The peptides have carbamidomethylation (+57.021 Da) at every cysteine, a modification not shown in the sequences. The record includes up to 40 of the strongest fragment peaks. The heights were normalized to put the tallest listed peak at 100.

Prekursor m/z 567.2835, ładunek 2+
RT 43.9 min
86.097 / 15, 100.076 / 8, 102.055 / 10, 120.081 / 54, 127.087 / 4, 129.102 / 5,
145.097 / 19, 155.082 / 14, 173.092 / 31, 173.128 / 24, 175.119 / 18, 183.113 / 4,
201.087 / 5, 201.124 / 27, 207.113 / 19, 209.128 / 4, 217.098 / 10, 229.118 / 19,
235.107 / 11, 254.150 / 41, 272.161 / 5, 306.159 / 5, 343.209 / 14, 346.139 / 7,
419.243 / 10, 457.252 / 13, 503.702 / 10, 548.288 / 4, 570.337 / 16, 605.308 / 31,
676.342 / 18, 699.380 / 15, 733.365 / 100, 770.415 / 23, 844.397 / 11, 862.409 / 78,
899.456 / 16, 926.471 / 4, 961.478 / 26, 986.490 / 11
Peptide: ATVEGAGELMR
Posterior probability: 99%
Next best: nothing close
Monoisotopic mass: 1132.5547 Da; Share of listed intensity explained: 67%; Bonds covered: 9 of 10; Protein: Pyrroline-5-carboxylate reductase (proC, A0ABX6EFF9); Neutral mass: 1132.552 Da; Order taken from the database: A1-T2
Annotated peaks: 175.12 = y1 | 306.16 = y2 | 419.24 = y3 | 548.29 = y4 | 605.31 = y5 | 676.34 = y6 | 733.37 = y7 | 862.41 = y8 | 961.48 = y9 | 173.09 = b2 | 272.16 = b3 | 844.40 = y8-18 | 155.08 = b2-18 | 254.15 = b3-18 | 145.10 = a2 | 173.13 = int. TV-28 | 183.11 = int. TV-18 | 201.12 = int. TV | 229.12 = int. VE | 86.10 = L/I immonium | 102.06 = E immonium

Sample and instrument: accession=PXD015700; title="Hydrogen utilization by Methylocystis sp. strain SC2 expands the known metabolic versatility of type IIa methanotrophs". Source organism: Methylocystis hydrogenophila. Experimental condition: strain: SC2; material: cells. The proteins had been digested by trypsin. Acquisition was done on Q Exactive.